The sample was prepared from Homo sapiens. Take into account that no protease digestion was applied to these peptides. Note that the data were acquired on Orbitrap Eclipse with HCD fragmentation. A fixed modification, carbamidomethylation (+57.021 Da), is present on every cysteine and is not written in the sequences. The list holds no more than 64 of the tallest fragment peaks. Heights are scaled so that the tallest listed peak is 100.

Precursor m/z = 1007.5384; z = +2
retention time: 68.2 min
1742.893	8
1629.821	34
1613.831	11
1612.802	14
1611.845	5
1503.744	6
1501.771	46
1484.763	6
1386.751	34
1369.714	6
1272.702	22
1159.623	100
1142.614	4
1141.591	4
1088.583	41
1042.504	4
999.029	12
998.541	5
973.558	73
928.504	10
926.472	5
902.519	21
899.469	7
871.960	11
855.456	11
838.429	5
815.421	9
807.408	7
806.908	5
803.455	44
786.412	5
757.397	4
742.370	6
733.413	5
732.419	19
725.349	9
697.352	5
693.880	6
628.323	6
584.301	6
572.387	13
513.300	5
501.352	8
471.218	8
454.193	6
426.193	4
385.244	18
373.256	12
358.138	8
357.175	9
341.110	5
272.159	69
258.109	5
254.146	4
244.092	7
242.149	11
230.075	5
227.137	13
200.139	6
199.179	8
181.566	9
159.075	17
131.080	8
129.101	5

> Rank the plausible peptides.
SALLQDNIADAVACAKRVV
Reliability: 99%
Not ruled out: none found

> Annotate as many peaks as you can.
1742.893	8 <y16>
1629.821	34 <y15>
1613.831	11 <n/a>
1612.802	14 <y15-17>
1611.845	5 <y15-18>
1503.744	6 <n/a>
1501.771	46 <y14>
1484.763	6 <y14-17>
1386.751	34 <y13>
1369.714	6 <y13-17>
1272.702	22 <y12>
1159.623	100 <y11>
1142.614	4 <n/a>
1141.591	4 <n/a>
1088.583	41 <y10>
1042.504	4 <n/a>
999.029	12 <precursor-17^2+>
998.541	5 <precursor-18^2+>
973.558	73 <y9>
928.504	10 <y17^2+>
926.472	5 <n/a>
902.519	21 <y8>
899.469	7 <b17^2+>
871.960	11 <y16^2+>
855.456	11 <b8>
838.429	5 <b8-17>
815.421	9 <y15^2+>
807.408	7 <y15-17^2+ isotope>
806.908	5 <y15-17^2+>
803.455	44 <y7>
786.412	5 <n/a>
757.397	4 <n/a>
742.370	6 <b7>
733.413	5 <n/a>
732.419	19 <y6>
725.349	9 <b7-17>
697.352	5 <n/a>
693.880	6 <y13^2+>
628.323	6 <b6>
584.301	6 <n/a>
572.387	13 <y5>
513.300	5 <b5>
501.352	8 <y4>
471.218	8 <internal-LQDN>
454.193	6 <n/a>
426.193	4 <n/a>
385.244	18 <b4>
373.256	12 <y3>
358.138	8 <internal-QDN>
357.175	9 <internal-LQD>
341.110	5 <n/a>
272.159	69 <b3>
258.109	5 <internal-ADA>
254.146	4 <b3-18>
244.092	7 <internal-QD>
242.149	11 <internal-LQ>
230.075	5 <internal-DN>
227.137	13 <n/a>
200.139	6 <internal-AK>
199.179	8 <n/a>
181.566	9 <n/a>
159.075	17 <b2>
131.080	8 <a2>
129.101	5 <n/a>